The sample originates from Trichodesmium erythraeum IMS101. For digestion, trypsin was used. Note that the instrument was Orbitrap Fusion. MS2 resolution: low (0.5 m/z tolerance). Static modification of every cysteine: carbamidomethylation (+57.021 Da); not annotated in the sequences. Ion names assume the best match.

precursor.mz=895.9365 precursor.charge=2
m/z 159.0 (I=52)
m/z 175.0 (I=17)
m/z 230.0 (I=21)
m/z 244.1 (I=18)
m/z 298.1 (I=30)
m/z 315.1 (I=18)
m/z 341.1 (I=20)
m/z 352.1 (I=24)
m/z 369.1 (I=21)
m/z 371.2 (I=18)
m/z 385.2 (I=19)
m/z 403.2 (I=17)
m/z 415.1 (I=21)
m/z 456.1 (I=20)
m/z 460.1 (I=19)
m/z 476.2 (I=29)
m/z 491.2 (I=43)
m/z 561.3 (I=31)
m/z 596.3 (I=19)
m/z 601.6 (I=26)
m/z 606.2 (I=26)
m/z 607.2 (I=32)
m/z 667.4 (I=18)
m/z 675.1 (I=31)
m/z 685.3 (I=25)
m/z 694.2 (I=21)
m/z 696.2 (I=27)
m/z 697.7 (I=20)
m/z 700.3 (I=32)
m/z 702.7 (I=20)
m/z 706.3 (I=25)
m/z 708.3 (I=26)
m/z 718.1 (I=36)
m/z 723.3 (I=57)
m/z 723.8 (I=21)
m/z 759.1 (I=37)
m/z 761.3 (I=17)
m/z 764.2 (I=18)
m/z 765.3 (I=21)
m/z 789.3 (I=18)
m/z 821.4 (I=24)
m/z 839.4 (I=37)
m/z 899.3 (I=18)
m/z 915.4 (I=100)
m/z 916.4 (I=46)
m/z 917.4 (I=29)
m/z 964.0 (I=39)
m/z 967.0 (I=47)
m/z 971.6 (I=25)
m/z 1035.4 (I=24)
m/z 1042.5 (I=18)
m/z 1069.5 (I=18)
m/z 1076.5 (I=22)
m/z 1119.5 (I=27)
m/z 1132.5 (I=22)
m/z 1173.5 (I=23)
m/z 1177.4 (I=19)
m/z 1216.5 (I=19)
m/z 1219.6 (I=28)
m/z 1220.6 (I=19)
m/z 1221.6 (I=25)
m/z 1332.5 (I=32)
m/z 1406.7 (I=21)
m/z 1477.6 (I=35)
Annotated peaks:
y1 +R: 175.0
y4 +ANM: 491.2
y5 +D: 606.2
y8 +PLV: 915.4
y10 +GF: 1119.5
y12^2 +QT: 675.1
b2 +WQ: 315.1
y3-NH3: 403.2
b2-NH3: 298.1
b3-NH3: 369.1
b10-NH3: 1069.5
a4: 415.1
y8+i: 916.4
Interpretation: WQAGQTGFPLVDANMR (very strong, 99%)
Mods: none | Molecular formula: C79H119N23O23S | Error: +0.8 ppm | Explained intensity: 24% | Protein: Cryptochrome DASH (Tery_4538, Q10W56) | Organism: Trichodesmium erythraeum